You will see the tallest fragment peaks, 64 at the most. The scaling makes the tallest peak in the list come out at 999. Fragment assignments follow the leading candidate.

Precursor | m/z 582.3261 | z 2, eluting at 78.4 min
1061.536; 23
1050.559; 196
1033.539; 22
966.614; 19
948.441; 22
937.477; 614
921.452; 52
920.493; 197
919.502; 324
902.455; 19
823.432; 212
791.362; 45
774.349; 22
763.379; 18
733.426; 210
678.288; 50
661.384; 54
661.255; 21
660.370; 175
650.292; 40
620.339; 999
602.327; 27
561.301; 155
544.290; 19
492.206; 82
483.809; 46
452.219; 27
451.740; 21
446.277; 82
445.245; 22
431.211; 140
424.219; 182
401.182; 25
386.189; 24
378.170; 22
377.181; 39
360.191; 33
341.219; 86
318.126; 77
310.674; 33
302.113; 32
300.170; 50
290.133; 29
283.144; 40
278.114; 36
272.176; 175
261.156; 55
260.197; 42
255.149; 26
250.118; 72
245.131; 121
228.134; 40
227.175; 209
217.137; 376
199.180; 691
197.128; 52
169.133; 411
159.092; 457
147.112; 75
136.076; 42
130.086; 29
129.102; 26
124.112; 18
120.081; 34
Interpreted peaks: 147.11 [y1 +K], 260.20 [y2 +I], 446.28 [y3 +W], 561.30 [y4 +D], 660.37 [y5 +V], 823.43 [y6 +Y], 937.48 [y7 +N], 1050.56 [y8 +L], 227.18 [b2 +LL], 341.22 [b3 +N], 129.10 [y1-H2O], 130.09 [y1-NH3], 1033.54 [y8-NH3], 199.18 [a2], 228.13 [LN internal], 250.12 [NY-CO internal], 272.18 [WI-CO internal], 278.11 [NY internal], 300.17 [WI internal], 302.11 [DW internal], 377.18 [NYV internal], 401.18 [VDW internal], 492.21 [NYVD internal], 136.08 [immonium Y], 159.09 [immonium W]
Matches: {"LLNYVDWIK": "99%"}
Elemental formula: C57H86N12O14; Calculated monoisotopic mass: 1162.6386 Da; Precursor mass error: -0.9 ppm; Share of listed intensity explained: 48%; Backbone bonds with an ion: 8 of 8; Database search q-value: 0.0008; Precursor neutral mass: 1162.638 Da; Order not shown by the fragments: none
Further peaks fit a co-eluting peptide: LMWIPVYGGK (2+, m/z 582.32): 245.13 [b2], 261.16 [y3], 424.22 [y4], 431.21 [b3], 620.34 [y6], 733.43 [y7], 919.50 [y8]

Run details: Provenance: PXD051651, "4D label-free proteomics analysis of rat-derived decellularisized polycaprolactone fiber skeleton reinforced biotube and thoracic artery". This sample is of Rattus norvegicus origin. The study profiles the proteins in two decellularized rat-derived scaffolds to judge their capacity to induce vascular regeneration as vascular grafts. It compares a decellularized polycaprolactone fiber skeleton reinforced biotube with decellularized thoracic artery using label-free proteomics. Conditions of this sample: material: decellularized polycaprolactone fiber reinforced biotube. Digestion protease: trypsin. Acquisition: HCD on Orbitrap Fusion.